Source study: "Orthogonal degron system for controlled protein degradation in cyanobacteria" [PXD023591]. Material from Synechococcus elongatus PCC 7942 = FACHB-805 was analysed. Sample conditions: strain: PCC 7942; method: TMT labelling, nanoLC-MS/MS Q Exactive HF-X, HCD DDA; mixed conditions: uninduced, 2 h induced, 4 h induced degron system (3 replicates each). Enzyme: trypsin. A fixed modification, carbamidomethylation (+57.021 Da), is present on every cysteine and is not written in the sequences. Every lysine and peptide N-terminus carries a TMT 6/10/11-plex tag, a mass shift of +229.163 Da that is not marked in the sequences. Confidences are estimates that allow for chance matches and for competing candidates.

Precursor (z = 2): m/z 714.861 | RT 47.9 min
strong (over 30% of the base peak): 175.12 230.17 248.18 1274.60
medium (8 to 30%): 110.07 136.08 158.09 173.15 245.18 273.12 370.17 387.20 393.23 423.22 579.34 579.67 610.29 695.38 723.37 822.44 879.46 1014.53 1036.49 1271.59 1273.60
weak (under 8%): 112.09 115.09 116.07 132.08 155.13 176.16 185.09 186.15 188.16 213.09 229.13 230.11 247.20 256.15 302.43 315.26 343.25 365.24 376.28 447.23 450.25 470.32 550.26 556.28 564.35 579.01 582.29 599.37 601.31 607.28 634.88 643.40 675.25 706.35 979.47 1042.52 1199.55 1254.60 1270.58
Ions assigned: y1 +R (175.12) | y3 +PD (387.20) | y4 +Y (550.26) | y5 +G (607.28) | y6 +V (706.35) | y8 +CI (979.47) | y9 +G (1036.49) | b1 +Y (393.23) | b2 +G (450.25) | b3 +C (610.29) | b4 +I (723.37) | b5 +V (822.44) | b6 +G (879.46) | b7 +Y (1042.52) | b9 +PD (1254.60) | y1-NH3 (158.09) | y2-NH3 (273.12) | y3-NH3 (370.17) | a1 (365.24) | a3 (582.29) | a4 (695.38) | a7 (1014.53) | immonium R-NH3 (112.09) | immonium Y (136.08) | whole tag (230.17)
ID: YGCIVGYPDR
Match probability: 99%
Calculated monoisotopic mass: 1427.7070 Da | Intensity explained: 56% | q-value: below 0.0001 | Measured neutral mass: 1427.707 Da